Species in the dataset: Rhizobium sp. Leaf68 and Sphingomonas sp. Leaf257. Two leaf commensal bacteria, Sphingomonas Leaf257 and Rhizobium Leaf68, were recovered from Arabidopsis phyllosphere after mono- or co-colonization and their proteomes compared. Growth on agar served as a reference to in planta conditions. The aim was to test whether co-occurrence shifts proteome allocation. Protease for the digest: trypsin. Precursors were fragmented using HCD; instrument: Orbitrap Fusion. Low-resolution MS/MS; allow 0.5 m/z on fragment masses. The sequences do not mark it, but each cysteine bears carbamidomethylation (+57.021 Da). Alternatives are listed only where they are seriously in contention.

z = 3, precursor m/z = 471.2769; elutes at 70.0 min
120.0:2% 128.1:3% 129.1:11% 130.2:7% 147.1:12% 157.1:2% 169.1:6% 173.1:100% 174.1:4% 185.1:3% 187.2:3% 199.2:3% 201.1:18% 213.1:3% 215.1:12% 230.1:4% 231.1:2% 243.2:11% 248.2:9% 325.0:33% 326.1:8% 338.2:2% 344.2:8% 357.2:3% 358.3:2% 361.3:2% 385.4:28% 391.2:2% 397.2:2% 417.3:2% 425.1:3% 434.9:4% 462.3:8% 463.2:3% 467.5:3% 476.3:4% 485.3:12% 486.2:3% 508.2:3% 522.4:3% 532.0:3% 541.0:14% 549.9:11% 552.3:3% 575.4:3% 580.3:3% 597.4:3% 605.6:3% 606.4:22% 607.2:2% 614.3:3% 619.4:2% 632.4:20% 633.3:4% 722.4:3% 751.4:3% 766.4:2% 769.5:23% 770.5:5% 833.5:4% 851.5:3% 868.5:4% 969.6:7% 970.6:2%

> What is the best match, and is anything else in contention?
SLLETVHGITLTK
Chance of being right: 99%

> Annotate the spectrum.
173.1	a_2
385.4	y_7^2+
769.5	y_7
606.4	y_11^2+
632.4	y_6
201.1	b_2
541.0	y_10-18^2+
147.1	y_1
485.3	y_9^2+
549.9	y_10^2+
129.1	y_1-18
248.2	y_2
344.2	y_3-17
462.3	y_4
969.6	y_9
770.5	y_7 iso1
434.9	y_8^2+
868.5	y_8
230.1	y_2-18
575.4	y_5
751.4	y_7-18
463.2	y_4 iso1
970.6	y_9 iso1
361.3	y_3